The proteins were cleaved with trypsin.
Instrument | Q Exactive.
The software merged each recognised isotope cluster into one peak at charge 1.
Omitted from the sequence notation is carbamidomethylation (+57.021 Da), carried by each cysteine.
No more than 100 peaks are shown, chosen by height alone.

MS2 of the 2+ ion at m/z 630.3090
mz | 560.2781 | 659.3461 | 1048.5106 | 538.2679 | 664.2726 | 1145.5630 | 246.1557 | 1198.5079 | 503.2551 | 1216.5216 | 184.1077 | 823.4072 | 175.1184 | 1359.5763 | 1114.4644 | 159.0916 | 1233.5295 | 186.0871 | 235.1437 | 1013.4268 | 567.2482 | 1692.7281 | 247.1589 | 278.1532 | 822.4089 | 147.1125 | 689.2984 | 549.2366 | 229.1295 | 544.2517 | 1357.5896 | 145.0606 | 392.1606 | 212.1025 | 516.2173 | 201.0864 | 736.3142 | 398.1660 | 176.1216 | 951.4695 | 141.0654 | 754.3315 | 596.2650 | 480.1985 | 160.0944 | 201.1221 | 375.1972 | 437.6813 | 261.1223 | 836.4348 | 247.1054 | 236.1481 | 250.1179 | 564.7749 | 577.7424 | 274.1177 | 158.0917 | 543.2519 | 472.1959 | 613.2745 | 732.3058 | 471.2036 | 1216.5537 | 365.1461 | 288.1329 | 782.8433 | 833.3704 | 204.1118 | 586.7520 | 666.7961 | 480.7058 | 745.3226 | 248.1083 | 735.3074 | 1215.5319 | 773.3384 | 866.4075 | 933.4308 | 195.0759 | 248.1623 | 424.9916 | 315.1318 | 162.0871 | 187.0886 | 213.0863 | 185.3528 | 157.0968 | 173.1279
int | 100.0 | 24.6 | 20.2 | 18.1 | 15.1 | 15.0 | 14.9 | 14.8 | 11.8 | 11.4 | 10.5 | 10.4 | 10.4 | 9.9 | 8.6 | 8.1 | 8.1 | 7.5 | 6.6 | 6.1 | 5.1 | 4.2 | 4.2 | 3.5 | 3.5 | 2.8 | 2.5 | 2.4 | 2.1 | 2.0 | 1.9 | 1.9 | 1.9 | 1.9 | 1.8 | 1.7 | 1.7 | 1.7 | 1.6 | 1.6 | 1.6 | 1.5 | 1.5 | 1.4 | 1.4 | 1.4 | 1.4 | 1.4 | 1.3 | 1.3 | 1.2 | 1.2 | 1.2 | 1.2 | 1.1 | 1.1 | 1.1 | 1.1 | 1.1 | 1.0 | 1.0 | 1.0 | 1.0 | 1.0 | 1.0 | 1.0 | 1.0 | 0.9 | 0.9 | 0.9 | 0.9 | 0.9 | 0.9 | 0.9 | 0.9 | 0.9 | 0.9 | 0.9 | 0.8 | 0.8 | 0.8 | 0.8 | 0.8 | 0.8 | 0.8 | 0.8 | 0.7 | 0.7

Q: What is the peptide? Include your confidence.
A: NPPDANIPYMK
Chance of being right: 0.99

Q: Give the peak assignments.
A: 147.11 [y1+], 278.15 [y2+], 538.27 [y4+], 836.43 [y7+], 1048.51 [y9+], 1145.56 [y10+], 212.10 [b2+], 564.77 [y10-NH3++], 195.08 [b2-NH3+], 184.11 [a2+]

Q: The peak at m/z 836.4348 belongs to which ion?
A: m/z 836.4348 represents y7+, namely the last 7 residues (ANIPYMK), charge 1+.

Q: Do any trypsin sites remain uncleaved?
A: No, none.

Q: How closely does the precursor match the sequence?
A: Since the calculated m/z is 630.3081, the error works out to +1.5 ppm.

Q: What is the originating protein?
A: Mediator of RNA polymerase II transcription subunit 13 (let-19, Q93442), residues 1501 to 1511.